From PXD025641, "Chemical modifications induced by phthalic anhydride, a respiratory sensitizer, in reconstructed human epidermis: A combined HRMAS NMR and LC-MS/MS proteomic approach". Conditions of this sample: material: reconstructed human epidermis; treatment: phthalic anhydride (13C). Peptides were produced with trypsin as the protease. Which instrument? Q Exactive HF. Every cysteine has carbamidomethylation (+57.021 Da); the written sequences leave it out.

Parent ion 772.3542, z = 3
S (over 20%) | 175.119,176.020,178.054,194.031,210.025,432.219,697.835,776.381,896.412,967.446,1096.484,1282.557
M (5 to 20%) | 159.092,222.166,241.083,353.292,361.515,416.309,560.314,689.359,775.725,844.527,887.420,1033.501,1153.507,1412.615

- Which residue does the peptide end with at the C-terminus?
  Residue: arginine (R).

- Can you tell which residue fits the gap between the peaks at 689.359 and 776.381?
  Peak-to-peak difference 87.022; matches serine (S), residue mass 87.032.

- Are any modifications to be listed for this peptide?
  Yes, the peptide carries cyclisation to pyroglutamate on the N-terminus.

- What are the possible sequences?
  1) [Gln->pyro-Glu]-QEQERELAEGEEQSEKQER, 0.99

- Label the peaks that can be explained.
  - 175.119: y1
- 241.083: b2
- 432.219: y3
- 560.314: y4
- 689.359: y5
- 776.381: y6
- 887.420: y7-NH3
- 896.412: b7
- 967.446: b8
- 1033.501: y8
- 1096.484: b9
- 1153.507: b10
- 1282.557: b11